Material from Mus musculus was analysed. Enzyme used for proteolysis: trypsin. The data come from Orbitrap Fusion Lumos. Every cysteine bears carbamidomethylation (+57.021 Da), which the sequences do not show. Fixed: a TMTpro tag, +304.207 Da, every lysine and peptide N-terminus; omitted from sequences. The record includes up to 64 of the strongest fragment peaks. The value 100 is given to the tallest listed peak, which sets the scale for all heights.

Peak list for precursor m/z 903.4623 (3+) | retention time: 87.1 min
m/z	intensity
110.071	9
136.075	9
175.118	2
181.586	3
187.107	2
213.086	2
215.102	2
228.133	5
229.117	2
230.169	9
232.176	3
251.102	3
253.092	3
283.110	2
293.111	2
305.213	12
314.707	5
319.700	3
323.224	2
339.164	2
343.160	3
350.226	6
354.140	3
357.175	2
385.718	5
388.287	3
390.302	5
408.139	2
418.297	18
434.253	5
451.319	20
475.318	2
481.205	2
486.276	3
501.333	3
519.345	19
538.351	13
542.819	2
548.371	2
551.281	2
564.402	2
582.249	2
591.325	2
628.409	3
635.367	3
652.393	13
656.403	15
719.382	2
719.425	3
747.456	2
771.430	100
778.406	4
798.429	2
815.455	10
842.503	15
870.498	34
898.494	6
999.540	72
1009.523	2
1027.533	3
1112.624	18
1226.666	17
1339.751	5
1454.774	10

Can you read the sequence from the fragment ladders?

The neutral mass of the precursor (m/z 903.4623, 3+) is 2707.365 Da.

y ions read from the C-terminal end; the starting point is water plus a proton (19.018):
y1 451.319: +432.301 = K(+304.21)
y2 538.351: +87.032 = S
y3 652.393: +114.042 = N
y4 815.455: +163.062 = Y
Delta (MH+ - last y): 1892.92 = a gap that this step does not resolve

In the b series, reading runs from the N-terminus and begins at a proton (1.007):
b1 418.297: +417.290 = L/I with the terminal +304.21
b2 519.345: +101.048 = T
b3 656.403: +137.058 = H
b4 771.430: +115.027 = D
b5 870.498: +99.068 = V
b6 999.540: +129.042 = E
b7 1112.624: +113.084 = L/I
b8 1226.666: +114.042 = N
b9 1339.751: +113.085 = L/I
b10 1454.774: +115.023 = D

b 1454.774 plus y 815.455 differs from the neutral mass plus two protons by 439.15 = a gap that this step does not resolve

What the steps support is LTHDVELNLD[gap 439.15]YNSK; they leave the rest open. Mass does not tell L from I, so L stands for either.

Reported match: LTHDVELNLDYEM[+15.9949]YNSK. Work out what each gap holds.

439.15 = YEM[+15.9949] (calculated 439.141)
Total: 2707.366 Da calculated, 2707.365 Da from the precursor.

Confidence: 99%
Matched peaks:
y1	451.319
y2	538.351
y3	652.393
y4	815.455
b1	418.297
b2	519.345
b3	656.403
b4	771.430
b5	870.498
b6	999.540
b7	1112.624
b8	1226.666
b9	1339.751
b10	1454.774
y3-17	635.367
y4-17	798.429
y5-64	898.494
y6-64	1027.533
b2-18	501.333
b3-18^2	319.700
b10-17^2	719.382
a1	390.302
a3	628.409
a5	842.503
int DV-28	187.107
int DV	215.102
int LN	228.133
int VE	229.117
int HD	253.092
int YE	293.111
int ELN-18	339.164
int NLD	343.160
int THD	354.140
int ELN	357.175
int DYE	408.139
int HDVE	481.205
H immonium	110.071
Y immonium	136.075
tag ion	305.213